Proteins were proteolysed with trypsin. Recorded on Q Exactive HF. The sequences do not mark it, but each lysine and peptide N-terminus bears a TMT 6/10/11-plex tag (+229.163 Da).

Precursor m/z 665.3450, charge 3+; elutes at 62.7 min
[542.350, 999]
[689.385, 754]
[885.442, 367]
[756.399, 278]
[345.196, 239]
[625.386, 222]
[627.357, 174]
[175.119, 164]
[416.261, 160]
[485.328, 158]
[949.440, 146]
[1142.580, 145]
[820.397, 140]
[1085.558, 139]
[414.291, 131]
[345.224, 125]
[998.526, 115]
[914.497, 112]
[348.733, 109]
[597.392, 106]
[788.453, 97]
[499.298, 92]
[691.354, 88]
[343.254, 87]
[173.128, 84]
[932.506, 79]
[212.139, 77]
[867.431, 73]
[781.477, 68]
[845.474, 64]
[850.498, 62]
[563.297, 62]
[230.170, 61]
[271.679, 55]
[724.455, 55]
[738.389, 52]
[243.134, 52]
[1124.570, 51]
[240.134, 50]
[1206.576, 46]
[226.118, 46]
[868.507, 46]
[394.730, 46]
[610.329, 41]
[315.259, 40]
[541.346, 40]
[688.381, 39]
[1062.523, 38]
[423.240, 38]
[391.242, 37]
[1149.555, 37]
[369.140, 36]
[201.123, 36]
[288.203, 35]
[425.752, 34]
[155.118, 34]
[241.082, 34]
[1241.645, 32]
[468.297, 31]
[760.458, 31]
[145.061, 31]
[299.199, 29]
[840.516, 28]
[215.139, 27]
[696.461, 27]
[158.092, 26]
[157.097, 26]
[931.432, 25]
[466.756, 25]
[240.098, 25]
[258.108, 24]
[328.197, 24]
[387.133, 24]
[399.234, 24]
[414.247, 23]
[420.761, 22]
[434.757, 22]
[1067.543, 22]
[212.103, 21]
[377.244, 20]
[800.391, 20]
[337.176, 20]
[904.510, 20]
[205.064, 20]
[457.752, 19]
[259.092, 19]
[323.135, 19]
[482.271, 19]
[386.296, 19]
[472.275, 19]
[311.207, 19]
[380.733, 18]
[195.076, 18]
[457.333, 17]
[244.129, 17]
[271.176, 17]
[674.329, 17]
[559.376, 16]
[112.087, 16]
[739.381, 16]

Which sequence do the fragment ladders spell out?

The precursor sits at m/z 665.3450 with charge 3+, so the neutral mass is 1993.013 Da.

The y series is read from the C-terminus and starts from water plus a proton (19.018):
y1 175.119: +156.101 = R
y2 288.203: +113.084 = L/I
y3 345.224: +57.021 = G
y4 416.261: +71.037 = A
y5 563.297: +147.036 = M(+15.99)
y6 691.354: +128.057 = Q
y7 820.397: +129.043 = E
y8 949.440: +129.043 = E
y9 1062.523: +113.083 = L/I
y10 1149.555: +87.032 = S
y11 1206.576: +57.021 = G
Beyond the last y ion, up to the whole peptide (MH+): 787.44 = residues not identified by this step

b series, N-terminal end first, starting from the mass of a proton (1.007):
b1 343.254: +342.247 = L/I with the terminal +229.16
b2 414.291: +71.037 = A
b3 485.328: +71.037 = A
b4 542.350: +57.022 = G
b5 689.385: +147.035 = M(+15.99)
b6 788.453: +99.068 = V
b7 845.474: +57.021 = G
b8 932.506: +87.032 = S

Sequence matched: LAAGM(ox)VGSLEEQM(ox)AGLR (theoretical mass 1993.018 Da). The ladders do not distinguish L from I.

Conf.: 99%
Ion assignments: {"b4": 542.350, "b5": 689.385, "y8-CH4SO": 885.442, "y7-CH4SO": 756.399, "b5-CH4SO": 625.386, "y6-CH4SO": 627.357, "y1": 175.119, "y4": 416.261, "b3": 485.328, "y8": 949.440, "y11-CH4SO": 1142.580, "y7": 820.397, "y10-CH4SO": 1085.558, "b2": 414.291, "y3": 345.224, "y9-CH4SO": 998.526, "b8-H2O": 914.497, "b6": 788.453, "y5-CH4SO": 499.298, "y6": 691.354, "b1": 343.254, "int(SL-CO)": 173.128, "b8": 932.506, "b7-CH4SO": 781.477, "b7": 845.474, "y5": 563.297, "intact tag": 230.170, "b6-CH4SO": 724.455, "int(LE)": 243.134, "y11": 1206.576, "int(VGS-H2O)": 226.118, "b8-CH4SO": 868.507, "a1": 315.259, "y9": 1062.523, "y10": 1149.555, "int(SL)": 201.123, "y2": 288.203, "int(EE-H2O)": 241.082, "y12-CH4SO": 1241.645, "a6": 760.458, "int(GS)": 145.061, "int(LE-CO)": 215.139, "y1-NH3": 158.092, "int(VG)": 157.097, "y8-H2O": 931.432, "int(EQ-H2O)": 240.098, "int(EQ)": 258.108, "y3-NH3": 328.197, "y4-NH3": 399.234, "a8": 904.510, "int(GM(ox))": 205.064, "int(EE)": 259.092, "a2": 386.296, "a3": 457.333, "int(VGS)": 244.129, "y2-NH3": 271.176, "y6-NH3": 674.329, "imm R-NH3": 112.087}